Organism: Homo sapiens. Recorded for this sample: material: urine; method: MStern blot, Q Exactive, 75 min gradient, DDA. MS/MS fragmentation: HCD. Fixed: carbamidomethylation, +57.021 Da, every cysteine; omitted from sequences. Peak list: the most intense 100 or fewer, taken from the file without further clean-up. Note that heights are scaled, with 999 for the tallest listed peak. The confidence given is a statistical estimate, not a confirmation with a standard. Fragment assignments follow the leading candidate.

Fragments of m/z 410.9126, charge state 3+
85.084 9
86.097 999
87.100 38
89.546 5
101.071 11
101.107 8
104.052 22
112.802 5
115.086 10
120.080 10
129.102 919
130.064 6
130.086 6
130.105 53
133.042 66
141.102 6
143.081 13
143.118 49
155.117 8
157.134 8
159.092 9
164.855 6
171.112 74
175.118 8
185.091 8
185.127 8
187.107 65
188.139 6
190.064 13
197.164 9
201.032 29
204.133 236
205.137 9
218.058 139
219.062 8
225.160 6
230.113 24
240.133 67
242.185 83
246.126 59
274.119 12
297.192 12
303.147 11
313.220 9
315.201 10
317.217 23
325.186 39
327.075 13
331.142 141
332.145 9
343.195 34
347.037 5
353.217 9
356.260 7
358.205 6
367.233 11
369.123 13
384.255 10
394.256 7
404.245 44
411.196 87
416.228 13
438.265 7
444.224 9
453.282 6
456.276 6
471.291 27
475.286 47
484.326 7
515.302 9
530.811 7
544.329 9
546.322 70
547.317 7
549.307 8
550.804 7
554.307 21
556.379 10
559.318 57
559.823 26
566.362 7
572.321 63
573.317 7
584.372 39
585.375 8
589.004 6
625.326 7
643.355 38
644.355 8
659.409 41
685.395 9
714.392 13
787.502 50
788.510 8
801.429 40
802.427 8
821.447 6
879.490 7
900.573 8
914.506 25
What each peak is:
204.133 y2
317.217 y3
404.245 y4
475.286 y5
546.322 y6
659.409 y7
787.502 y8
394.256 y8++
900.573 y9
530.811 y10++
559.318 y11++
171.112 b2
331.142 b3
444.224 b4
572.321 b5
685.395 b6
914.506 b9
187.107 y2-NH3
550.804 y11-NH3++
554.307 b5-H2O
143.118 a2
303.147 a3
416.228 a4
544.329 a5
115.086 AA-CO internal
143.081 AA internal
157.134 IA-CO internal
185.127 IA internal
190.064 GC-CO internal
218.058 GC internal
230.113 AAS internal
242.185 IK internal
246.126 CI-CO internal
274.119 CI internal
313.220 KIA internal
343.195 IAAS internal
515.302 CIKI internal
86.097 imm. L/I
101.107 imm. K
133.042 imm. C(cam)
87.100 imm. L/I isotope
205.137 y2 isotope
219.062 GC internal isotope
332.145 b3 isotope
559.823 y11++ isotope
788.510 y8 isotope
Interpretation: LGCIKIAASLKG (confident, 99%)
PTMs: only the fixed ones | Calculated monoisotopic mass: 1229.7166 Da | Cleavages seen: 10 of 11 | Species: Homo sapiens | Neutral mass: 1229.716 Da